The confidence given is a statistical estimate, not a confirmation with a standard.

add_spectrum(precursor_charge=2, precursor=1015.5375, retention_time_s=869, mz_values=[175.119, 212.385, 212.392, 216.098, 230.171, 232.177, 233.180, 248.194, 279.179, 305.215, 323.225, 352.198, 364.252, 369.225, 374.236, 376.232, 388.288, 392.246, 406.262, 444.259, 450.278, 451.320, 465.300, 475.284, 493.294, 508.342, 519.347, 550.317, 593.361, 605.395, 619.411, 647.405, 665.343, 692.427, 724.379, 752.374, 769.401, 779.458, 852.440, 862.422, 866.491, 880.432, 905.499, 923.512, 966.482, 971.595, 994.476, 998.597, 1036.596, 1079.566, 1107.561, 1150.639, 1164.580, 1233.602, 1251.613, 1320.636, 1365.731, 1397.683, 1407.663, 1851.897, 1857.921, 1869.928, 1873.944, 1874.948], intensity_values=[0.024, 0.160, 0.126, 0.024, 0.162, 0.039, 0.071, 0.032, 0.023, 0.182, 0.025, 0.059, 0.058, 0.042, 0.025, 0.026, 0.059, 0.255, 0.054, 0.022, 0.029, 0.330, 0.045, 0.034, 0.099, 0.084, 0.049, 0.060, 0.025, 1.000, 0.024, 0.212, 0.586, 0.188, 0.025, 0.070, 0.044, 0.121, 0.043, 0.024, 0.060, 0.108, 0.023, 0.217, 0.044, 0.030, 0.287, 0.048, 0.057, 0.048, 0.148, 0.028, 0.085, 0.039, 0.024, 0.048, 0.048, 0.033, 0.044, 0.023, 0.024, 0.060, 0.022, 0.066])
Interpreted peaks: 451.320: y1+ +K[TMTpro] | 508.342: y2+ +G | 605.395: y3+ +P | 692.427: y4+ +S | 779.458: y5+ +S | 866.491: y6+ +S | 923.512: y7+ +G | 1036.596: y8+ +L | 1150.639: y9+ +N | 1365.731: y11+ +SQ | 392.246: b1+ +[TMTpro]-S | 493.294: b2+ +T | 550.317: b3+ +G | 665.343: b4+ +D | 752.374: b5+ +S | 880.432: b6+ +Q | 994.476: b7+ +N | 1107.561: b8+ +L | 1164.580: b9+ +G | 1251.613: b10+ +S | 905.499: y7-H2O+ | 475.284: b2-H2O+ | 862.422: b6-H2O+ | 1233.602: b10-H2O+ | 1320.636: b11-H2O+ | 1407.663: b12-H2O+ | 364.252: a1+ | 465.300: a2+ | 724.379: a5+ | 852.440: a6+ | 966.482: a7+ | 1079.566: a8+ | 216.098: int. SQ | 305.215: tag ion
Sequence: [TMTpro]-STGDSQNLGSSSPGK[TMTpro]
How sure: firm, 99%
PTMs: a TMTpro tag on the N-terminus and a TMTpro tag on K15 | Calculated mass: 2029.0573 Da | Intensity explained: 73% | Bond coverage: 14 of 14 | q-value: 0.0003 | Species: Rattus norvegicus | Precursor neutral mass: 2029.060 Da

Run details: Sampled organism(s): Rattus norvegicus. Sample conditions: material: whole brain. The digest was prepared with trypsin. MS instrument: Orbitrap Fusion | fragmentation: HCD.